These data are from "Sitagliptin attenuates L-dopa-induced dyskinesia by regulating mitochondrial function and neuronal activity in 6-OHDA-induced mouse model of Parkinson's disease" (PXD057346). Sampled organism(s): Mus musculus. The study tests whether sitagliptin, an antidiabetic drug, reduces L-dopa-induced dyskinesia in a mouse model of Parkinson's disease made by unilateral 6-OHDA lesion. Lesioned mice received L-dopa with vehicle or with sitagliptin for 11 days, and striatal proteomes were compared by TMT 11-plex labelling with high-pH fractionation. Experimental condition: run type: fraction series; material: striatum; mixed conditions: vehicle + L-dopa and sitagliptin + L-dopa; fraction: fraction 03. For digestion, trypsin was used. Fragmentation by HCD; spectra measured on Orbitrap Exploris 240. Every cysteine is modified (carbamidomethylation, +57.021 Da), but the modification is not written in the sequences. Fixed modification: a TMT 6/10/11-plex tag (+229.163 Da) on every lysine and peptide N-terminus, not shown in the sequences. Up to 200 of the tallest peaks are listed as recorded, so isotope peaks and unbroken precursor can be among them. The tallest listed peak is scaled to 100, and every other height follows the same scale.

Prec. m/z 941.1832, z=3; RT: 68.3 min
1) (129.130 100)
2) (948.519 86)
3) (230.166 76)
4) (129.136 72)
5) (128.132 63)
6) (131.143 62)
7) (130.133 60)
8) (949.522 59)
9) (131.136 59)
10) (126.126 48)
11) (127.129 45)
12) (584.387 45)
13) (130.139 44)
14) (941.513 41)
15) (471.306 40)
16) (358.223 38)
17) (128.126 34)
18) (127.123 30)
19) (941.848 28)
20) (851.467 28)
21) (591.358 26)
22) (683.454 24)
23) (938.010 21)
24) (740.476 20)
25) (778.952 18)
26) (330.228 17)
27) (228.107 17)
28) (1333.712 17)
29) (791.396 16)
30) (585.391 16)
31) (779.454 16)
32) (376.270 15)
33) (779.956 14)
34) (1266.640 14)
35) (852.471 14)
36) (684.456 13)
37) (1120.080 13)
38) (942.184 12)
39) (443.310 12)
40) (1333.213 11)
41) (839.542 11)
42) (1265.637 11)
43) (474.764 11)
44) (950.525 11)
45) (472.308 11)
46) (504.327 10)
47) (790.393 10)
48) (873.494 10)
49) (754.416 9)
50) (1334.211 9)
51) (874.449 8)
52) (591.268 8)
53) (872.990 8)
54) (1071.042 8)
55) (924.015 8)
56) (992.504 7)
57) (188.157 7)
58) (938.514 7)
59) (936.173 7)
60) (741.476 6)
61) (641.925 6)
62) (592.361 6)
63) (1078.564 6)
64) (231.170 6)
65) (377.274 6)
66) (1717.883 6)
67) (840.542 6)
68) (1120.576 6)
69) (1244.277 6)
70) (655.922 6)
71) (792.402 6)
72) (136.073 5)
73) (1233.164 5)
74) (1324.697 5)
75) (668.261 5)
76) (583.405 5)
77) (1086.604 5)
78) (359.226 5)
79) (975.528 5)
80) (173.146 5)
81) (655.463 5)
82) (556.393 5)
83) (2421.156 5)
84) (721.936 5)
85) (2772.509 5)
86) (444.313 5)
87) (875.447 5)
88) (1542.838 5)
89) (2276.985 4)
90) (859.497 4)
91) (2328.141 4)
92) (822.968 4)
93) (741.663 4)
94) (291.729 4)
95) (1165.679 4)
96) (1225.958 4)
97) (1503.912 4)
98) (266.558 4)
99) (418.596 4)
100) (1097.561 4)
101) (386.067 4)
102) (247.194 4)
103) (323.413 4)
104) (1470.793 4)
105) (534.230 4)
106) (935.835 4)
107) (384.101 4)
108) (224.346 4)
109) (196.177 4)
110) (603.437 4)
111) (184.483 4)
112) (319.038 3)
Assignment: QLIVGVNKMDSTEPPYSQK (prob. 99%)
PTMs: only the fixed ones
Chemical formula: C117[13C]12H212N27[15N]3O37S
Calculated monoisotopic mass: 2820.5664 Da
Intensity explained: 75%
Taxon: Mus musculus
Precursor neutral mass: 2820.528 Da
Residues the ladder does not order: N7-K8, M9-D10, S11-T12
Interpreted peaks: 126.126 -> reporter, 127.123 -> reporter, 127.129 -> reporter, 128.126 -> reporter, 128.132 -> reporter, 129.130 -> reporter, 129.136 -> reporter, 130.133 -> reporter, 130.139 -> reporter, 131.136 -> reporter, 131.143 -> reporter, 136.073 -> Imm-Y, 230.166 -> cleaved tag, 231.170 -> cleaved tag iso1, 330.228 -> a1, 358.223 -> b1, 359.226 -> b1 iso1, 376.270 -> y1, 377.274 -> y1 iso1, 443.310 -> a2, 444.313 -> a2 iso1, 471.306 -> b2, 472.308 -> b2 iso1, 474.764 -> y6²⁺, 504.327 -> y2, 556.393 -> a3, 584.387 -> b3, 585.391 -> b3 iso1, 591.358 -> y3, 592.361 -> y3 iso1, 655.463 -> a4, 655.922 -> b8²⁺, 683.454 -> b4, 684.456 -> b4 iso1, 740.476 -> b5, 741.476 -> b5 iso1, 754.416 -> y4, 778.952 -> b10²⁺, 779.454 -> b10²⁺ iso1, 779.956 -> b10²⁺ iso2, 839.542 -> b6, 840.542 -> b6 iso1, 851.467 -> y5, 852.471 -> y5 iso1, 872.990 -> b12²⁺, 873.494 -> b12²⁺ iso1, 948.519 -> y6, 949.522 -> y6 iso1, 950.525 -> y6 iso2, 1265.637 -> y9, 1266.640 -> y9 iso1